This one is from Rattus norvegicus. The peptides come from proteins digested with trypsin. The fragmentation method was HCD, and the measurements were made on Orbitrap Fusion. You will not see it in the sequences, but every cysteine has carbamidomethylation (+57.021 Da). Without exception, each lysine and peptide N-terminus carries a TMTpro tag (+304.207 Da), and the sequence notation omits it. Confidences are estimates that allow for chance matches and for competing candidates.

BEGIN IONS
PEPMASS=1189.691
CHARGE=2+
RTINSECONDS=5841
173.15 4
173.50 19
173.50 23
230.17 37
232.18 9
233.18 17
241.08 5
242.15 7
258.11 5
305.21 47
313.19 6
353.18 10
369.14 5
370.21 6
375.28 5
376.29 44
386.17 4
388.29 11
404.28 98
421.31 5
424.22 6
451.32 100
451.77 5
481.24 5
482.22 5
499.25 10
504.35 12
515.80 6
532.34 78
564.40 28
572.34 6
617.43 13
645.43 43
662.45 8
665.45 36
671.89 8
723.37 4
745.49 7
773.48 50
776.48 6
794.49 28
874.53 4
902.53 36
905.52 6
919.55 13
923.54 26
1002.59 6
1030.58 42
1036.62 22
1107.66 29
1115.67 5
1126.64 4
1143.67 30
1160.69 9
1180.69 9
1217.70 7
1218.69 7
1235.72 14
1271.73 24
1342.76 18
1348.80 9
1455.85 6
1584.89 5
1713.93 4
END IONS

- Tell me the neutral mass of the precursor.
  From (m/z − 1.00728) × 2 we get 2377.367 Da.

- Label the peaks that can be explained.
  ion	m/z
y1 +K	451.32
y2 +L	564.40
y3 +T	665.45
y4 +E	794.49
y5 +E	923.54
y6 +L	1036.62
y7 +A	1107.66
y8 +Q	1235.72
y9 +L	1348.80
b1 +V	404.28
b2 +Q	532.34
b3 +L	645.43
b4 +Q	773.48
b5 +E	902.53
b6 +Q	1030.58
b7 +L	1143.67
b8 +Q	1271.73
b9 +A	1342.76
b10 +L	1455.85
b11 +E	1584.89
b12 +E	1713.93
y4-H2O	776.48
y5-H2O	905.52
y8-H2O	1217.70
y8-NH3	1218.69
b7-NH3	1126.64
a1	376.29
a2	504.35
a3	617.43
a4	745.49
a5	874.53
a6	1002.59
a7	1115.67
parent-H2O++	1180.69
int QL	242.15
int QE	258.11
int LQA	313.19
int QLQ	370.21
int QEQ	386.17
int QLQE	499.25
intact tag	305.21

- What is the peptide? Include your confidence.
  VQLQEQLQALEETLK
Confidence: confident, 99%

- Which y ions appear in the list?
  y1, y2, y3, y4, y5, y6, y7, y8 and y9.

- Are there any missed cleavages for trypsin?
  No missed sites.